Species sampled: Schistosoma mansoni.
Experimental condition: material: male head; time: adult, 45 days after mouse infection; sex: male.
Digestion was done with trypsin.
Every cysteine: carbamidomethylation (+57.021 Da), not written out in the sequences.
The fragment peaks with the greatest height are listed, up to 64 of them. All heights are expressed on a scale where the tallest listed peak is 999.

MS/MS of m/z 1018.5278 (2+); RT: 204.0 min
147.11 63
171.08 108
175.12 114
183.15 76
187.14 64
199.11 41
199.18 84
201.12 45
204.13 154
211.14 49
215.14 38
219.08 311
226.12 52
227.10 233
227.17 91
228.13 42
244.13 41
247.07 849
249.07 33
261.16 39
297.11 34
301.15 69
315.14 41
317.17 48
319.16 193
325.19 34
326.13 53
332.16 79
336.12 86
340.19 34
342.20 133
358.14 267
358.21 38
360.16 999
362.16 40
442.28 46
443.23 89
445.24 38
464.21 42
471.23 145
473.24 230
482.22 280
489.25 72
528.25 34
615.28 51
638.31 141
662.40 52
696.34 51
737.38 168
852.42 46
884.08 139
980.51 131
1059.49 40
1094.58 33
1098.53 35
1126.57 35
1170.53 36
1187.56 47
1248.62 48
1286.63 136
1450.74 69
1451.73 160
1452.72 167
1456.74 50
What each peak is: 147.11 is y1, 204.13 is y2, 319.16 is y3, 482.22 is y4, 638.31 is y6, 737.38 is y7, 980.51 is y10, 247.07 is b2, 360.16 is b3, 473.24 is b4, 301.15 is y3-H2O, 464.21 is y4-H2O, 219.08 is a2, 332.16 is a3, 183.15 is int. LP-CO, 199.11 is int. PE-CO, 199.18 is int. II-CO, 211.14 is int. LP, 226.12 is int. GSV-H2O, 227.10 is int. PE, 227.17 is int. II, 244.13 is int. GSV, 336.12 is int. YN(deam)G, 340.19 is int. LPE, 358.14 is int. PEM, 471.23 is int. LPEM, 615.28 is int. PEMIGS
Match: DMIILPEMIGSVVGVYN(deam)GK [98%]
Molecular formula: C91H150N20O28S2
Calculated monoisotopic mass: 2035.0370 Da
Mass error: +2.0 ppm
Bond coverage: 10 of 18
Species: Schistosoma mansoni
Measured neutral mass: 2035.041 Da
Residues whose order the peaks leave open: D1-M2, L5-I9, G10-V12, G14-V15